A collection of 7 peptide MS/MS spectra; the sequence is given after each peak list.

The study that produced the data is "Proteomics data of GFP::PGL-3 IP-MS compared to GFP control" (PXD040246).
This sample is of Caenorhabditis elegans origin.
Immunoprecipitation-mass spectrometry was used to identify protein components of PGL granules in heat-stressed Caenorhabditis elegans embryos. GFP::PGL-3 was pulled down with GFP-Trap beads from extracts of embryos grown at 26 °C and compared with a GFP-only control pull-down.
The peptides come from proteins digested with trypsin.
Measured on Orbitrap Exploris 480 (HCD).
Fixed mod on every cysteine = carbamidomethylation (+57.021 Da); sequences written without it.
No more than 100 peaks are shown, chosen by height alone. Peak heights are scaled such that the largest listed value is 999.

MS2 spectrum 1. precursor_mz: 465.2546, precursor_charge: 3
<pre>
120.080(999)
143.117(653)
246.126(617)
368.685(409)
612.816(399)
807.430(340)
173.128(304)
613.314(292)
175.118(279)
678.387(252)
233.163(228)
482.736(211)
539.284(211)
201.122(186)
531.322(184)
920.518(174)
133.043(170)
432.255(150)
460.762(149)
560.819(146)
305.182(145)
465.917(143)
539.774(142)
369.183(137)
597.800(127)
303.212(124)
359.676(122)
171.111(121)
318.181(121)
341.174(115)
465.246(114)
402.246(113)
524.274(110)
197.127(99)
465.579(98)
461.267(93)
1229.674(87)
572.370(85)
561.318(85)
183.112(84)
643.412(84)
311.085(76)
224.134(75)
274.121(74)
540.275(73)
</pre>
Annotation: y(1) 175.118, y(2) 303.212, y(3) 432.255, y(4) 531.322, y(5) 678.387, y(6) 807.430, y(7) 920.518, y(7)^2 460.762, y(9)^2 560.819, b(2) 274.121, a(1) 133.043, a(2) 246.126, int LS-CO 173.128, int LS-H2O 183.112, int LS 201.122, immonium F 120.080, y(7)^2 13C 461.267, y(9)^2 13C 561.318
Possible sequences:
* CLSLLEFVEKR (prob. 99%)
Modified residues: only the fixed ones
Mass error: -1.1 ppm
Stretches of unproven order: C1-L2, S3-L4

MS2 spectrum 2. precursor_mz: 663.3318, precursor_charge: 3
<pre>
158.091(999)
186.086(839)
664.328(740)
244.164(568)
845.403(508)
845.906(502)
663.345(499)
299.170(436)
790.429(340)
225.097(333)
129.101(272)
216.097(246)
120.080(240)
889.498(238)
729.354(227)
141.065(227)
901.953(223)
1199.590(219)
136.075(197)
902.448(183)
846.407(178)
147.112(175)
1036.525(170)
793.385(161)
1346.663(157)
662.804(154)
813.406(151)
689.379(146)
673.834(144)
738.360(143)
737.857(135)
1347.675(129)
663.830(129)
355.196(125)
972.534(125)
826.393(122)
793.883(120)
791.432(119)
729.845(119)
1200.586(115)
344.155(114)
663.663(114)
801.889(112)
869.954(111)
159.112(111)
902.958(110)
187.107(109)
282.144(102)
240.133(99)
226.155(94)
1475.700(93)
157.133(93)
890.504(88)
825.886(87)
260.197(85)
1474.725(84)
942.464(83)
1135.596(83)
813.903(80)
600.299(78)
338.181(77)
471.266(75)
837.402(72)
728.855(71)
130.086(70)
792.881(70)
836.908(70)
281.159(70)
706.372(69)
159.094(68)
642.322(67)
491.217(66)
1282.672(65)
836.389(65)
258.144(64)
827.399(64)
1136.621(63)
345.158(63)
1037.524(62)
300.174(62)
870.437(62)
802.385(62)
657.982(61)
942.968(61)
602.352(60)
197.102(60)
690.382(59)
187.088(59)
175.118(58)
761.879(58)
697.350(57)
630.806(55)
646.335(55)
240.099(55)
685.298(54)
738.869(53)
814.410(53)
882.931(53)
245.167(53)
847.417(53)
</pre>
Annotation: y(1) 147.112, y(2) 244.164, y(3)^2 187.107, y(5) 602.352, y(6) 689.379, y(7) 790.429, y(8) 889.498, y(9) 1036.525, y(10) 1199.590, y(10)^2 600.299, y(11) 1346.663, y(11)^2 673.834, y(12) 1474.725, y(12)^2 737.857, y(13)^2 801.889, y(14)^2 845.403, y(15)^2 901.953, b(2) 186.086, b(3) 299.170, b(6) 642.322, y(1)-H2O 129.101, y(1)-NH3 130.086, y(2)-H2O 226.155, y(3)-H2O 355.196, y(9)-CH4SO 972.534, y(10)-CH4SO 1135.596, y(12)-H2O^2 728.855, y(12)-NH3^2 729.354, y(13)-H2O^2 792.881, y(13)-NH3^2 793.385, y(14)-CH4SO^2 813.406, y(14)-H2O^2 836.389, y(14)-NH3^2 836.908, y(15)-CH4SO^2 869.954, b(3)-H2O 281.159, b(3)-NH3 282.144, a(2) 158.091, int SQ 216.097, int KE-H2O 240.133, int KE 258.144, int SQQ 344.155, immonium F 120.080, immonium Y 136.075, a(2) 13C 159.094, b(2) 13C 187.088, y(2) 13C 245.167, b(3) 13C 300.174, y(6) 13C 690.382, y(12)^2 13C 738.360, y(7) 13C 791.432, y(13)-NH3^2 13C 793.883, y(13)^2 13C 802.385, y(14)-CH4SO^2 13C 813.903, y(14)-CH4SO^2 13C2 814.410, y(14)^2 13C 845.906, y(14)^2 13C2 846.407, y(8) 13C 890.504, y(15)^2 13C 902.448, y(15)^2 13C2 902.958, y(9) 13C 1037.524, y(10) 13C 1200.586, y(11) 13C 1347.675
Possible sequences:
* NAISQQFYM(+15.99)VTSTKEPK (prob. 99%)
Modified residues: oxidation on M9
Mass error: +0.8 ppm
Stretches of unproven order: N1-A2, T13-K14

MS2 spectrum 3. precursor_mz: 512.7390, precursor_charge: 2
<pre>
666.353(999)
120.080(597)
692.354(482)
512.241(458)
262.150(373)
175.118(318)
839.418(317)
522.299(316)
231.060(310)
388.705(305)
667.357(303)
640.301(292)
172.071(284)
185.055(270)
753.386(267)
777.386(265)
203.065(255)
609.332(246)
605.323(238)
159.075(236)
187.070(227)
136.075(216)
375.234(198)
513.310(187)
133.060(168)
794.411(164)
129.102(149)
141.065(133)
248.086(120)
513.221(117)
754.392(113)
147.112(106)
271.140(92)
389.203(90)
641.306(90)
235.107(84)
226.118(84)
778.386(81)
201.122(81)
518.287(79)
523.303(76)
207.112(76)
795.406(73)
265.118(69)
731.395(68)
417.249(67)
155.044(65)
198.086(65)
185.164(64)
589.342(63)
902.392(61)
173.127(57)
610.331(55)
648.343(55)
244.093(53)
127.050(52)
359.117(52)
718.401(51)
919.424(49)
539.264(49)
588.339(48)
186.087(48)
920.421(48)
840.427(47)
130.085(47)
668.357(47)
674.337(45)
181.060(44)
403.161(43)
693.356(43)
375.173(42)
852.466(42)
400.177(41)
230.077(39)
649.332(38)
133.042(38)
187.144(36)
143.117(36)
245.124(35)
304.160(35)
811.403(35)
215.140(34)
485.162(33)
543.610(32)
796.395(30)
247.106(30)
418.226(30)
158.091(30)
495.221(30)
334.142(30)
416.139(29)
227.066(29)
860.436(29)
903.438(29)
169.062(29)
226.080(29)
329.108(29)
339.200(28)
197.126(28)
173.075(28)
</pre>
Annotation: y(1) 175.118, y(2) 262.150, y(3) 375.234, y(4) 522.299, y(5) 609.332, y(6) 666.353, y(7) 794.411, b(2) 231.060, b(3) 359.117, b(4) 416.139, y(1)-NH3 158.091, y(2)-NH3 245.124, y(6)-H2O 648.343, y(6)-NH3 649.332, y(7)-NH3 777.386, y(7)-H2O^2 388.705, b(5)-H2O 485.162, a(2) 203.065, int IS-CO 173.127, int QG 186.087, int IS 201.122, int SF-CO 207.112, int SF 235.107, int DQ 244.093, immonium F 120.080, y(7)-H2O^2 13C 389.203, y(4) 13C 523.303, y(5) 13C 610.331, y(6) 13C 667.357, y(6) 13C2 668.357, y(7)-NH3 13C 778.386
Possible sequences:
* DDQGSFISR (prob. 99%)
Modified residues: none
Mass error: +1.3 ppm
Stretches of unproven order: none

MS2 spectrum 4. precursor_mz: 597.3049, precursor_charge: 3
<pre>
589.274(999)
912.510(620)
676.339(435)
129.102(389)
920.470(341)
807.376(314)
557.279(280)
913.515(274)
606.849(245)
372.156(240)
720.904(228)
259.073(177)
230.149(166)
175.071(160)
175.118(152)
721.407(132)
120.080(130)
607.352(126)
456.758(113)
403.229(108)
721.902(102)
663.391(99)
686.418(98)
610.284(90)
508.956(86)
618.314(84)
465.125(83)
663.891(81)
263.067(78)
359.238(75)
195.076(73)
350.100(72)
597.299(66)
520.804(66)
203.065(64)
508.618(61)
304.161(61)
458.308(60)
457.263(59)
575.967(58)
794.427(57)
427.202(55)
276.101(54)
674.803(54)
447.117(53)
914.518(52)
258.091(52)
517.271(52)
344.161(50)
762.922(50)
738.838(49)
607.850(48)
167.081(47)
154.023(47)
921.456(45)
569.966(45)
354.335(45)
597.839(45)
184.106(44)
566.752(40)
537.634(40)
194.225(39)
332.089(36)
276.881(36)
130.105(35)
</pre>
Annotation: y(1) 175.118, y(3) 359.238, y(4) 458.308, y(6) 686.418, y(8) 912.510, y(8)^2 456.758, y(9)^2 520.804, y(11)^2 606.849, y(12)^2 663.391, y(13)^2 720.904, y(14)^2 794.427, b(2) 203.065, b(3) 350.100, b(4) 465.125, b(3)-H2O 332.089, b(4)-H2O 447.117, a(2) 175.071, precursor-CH4SO^3 575.967, precursor^3 597.299, y(8)^2 13C 457.263, y(11)^2 13C 607.352, y(11)^2 13C2 607.850, y(12)^2 13C 663.891, y(13)^2 13C 721.407, y(13)^2 13C2 721.902, y(8) 13C 913.515, y(8) 13C2 914.518
Possible sequences:
* DSM(+15.99)DLATKPEDLVALR (prob. 99%)
Modified residues: oxidation on M3
Mass error: +0.1 ppm
Stretches of unproven order: D1-S2, A6-T7, P9-E10, D11-L12, A14-L15

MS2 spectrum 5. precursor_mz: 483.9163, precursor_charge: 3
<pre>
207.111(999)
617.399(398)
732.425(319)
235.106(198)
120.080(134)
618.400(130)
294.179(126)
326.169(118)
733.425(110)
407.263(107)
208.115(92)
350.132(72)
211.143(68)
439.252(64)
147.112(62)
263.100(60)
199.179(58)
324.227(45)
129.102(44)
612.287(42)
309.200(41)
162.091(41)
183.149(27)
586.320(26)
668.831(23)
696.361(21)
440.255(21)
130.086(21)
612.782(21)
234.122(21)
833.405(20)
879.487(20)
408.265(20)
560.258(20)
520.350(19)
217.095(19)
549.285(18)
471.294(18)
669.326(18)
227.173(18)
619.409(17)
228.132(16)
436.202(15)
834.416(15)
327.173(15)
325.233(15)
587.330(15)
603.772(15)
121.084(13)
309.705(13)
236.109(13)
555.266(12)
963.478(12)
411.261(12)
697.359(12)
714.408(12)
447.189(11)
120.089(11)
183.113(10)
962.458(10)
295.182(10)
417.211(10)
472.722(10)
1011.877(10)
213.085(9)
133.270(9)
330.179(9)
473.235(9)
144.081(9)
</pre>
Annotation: y(1) 147.112, y(4) 436.202, y(5) 549.285, y(6) 696.361, y(7) 833.405, y(7)^2 417.211, y(8) 962.458, y(9)^2 555.266, y(10)^2 612.287, y(11)^2 668.831, b(2) 227.173, y(1)-H2O 129.102, y(1)-NH3 130.086, y(8)-H2O^2 472.722, y(10)-NH3^2 603.772, a(2) 199.179, immonium F 120.080, immonium F 13C 121.084, y(6) 13C 697.359
Possible sequences:
* ILNFEHFLSSDK (prob. 90%)
Modified residues: none
Mass error: -2.0 ppm
Stretches of unproven order: S9-D11

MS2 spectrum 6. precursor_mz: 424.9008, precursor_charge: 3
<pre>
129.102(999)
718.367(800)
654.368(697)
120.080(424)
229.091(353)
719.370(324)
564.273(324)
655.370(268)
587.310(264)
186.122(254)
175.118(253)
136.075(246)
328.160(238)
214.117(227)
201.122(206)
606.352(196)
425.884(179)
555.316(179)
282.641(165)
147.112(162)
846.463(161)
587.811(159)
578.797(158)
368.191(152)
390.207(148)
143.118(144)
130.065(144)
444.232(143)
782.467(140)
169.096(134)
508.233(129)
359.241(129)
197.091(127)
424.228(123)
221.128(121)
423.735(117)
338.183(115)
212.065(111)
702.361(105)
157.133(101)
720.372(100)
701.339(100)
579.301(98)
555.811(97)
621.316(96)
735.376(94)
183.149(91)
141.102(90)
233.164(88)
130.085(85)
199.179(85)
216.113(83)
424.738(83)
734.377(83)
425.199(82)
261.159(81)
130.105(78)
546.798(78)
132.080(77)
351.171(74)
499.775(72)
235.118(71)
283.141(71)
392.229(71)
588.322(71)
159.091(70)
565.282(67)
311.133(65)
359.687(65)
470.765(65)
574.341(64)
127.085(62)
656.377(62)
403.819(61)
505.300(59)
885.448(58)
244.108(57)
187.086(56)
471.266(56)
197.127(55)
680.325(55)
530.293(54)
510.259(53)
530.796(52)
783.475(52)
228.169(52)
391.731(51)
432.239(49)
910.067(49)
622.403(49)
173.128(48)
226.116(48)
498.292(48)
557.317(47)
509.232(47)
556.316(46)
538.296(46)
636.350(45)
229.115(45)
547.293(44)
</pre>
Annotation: y(1) 175.118, y(3) 508.233, y(4) 621.316, y(5) 718.367, y(5)^2 359.687, y(6) 846.463, y(8)^2 530.293, y(9)^2 587.310, b(2) 214.117, b(3) 328.160, y(3)-CH4SO 444.232, y(4)-CH4SO 557.317, y(5)-CH4SO 654.368, y(5)-NH3 701.339, y(5)-NH3^2 351.171, y(6)-CH4SO 782.467, y(8)-CH4SO^2 498.292, y(9)-CH4SO^2 555.316, y(9)-NH3^2 578.797, b(2)-NH3 197.091, b(3)-NH3 311.133, b(5)-NH3 538.296, a(2) 186.122, immonium W 159.091, y(3) 13C 509.232, y(8)^2 13C 530.796, y(9)-NH3^2 13C 579.301, y(9)^2 13C 587.811, y(5)-CH4SO 13C 655.370, y(5)-CH4SO 13C2 656.377, y(5) 13C 719.370, y(5) 13C2 720.372, y(6)-CH4SO 13C 783.475
Possible sequences:
* VNNVKPIWM(+15.99)R (prob. 99%)
Modified residues: oxidation on M9
Mass error: -0.2 ppm
Stretches of unproven order: W8-M9

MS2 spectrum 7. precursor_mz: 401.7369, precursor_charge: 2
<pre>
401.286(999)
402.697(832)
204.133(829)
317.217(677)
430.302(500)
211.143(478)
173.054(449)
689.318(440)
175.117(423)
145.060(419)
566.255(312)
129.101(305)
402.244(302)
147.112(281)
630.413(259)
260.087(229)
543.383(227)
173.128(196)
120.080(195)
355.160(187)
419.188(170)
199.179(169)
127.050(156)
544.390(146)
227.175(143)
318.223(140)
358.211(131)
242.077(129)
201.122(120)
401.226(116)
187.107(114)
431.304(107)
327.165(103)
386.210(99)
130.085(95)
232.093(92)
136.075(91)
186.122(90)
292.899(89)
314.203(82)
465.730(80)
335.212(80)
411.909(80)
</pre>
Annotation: y(1) 147.112, y(2) 204.133, y(3) 317.217, y(4) 430.302, y(5) 543.383, y(6) 630.413, b(2) 173.054, b(3) 260.087, y(1)-H2O 129.101, y(1)-NH3 130.085, y(2)-H2O 186.122, y(2)-NH3 187.107, y(7)-H2O^2 335.212, b(3)-H2O 242.077, b(4)-H2O 355.160, a(2) 145.060, a(3) 232.093, int SL-CO 173.128, int LI-CO 199.179, int SL 201.122, int LI 227.175, y(3) 13C 318.223, y(4) 13C 431.304, y(5) 13C 544.390
Possible sequences:
* DGSLIIGK (prob. 99%)
Modified residues: none
Mass error: -0.5 ppm
Stretches of unproven order: D1-G2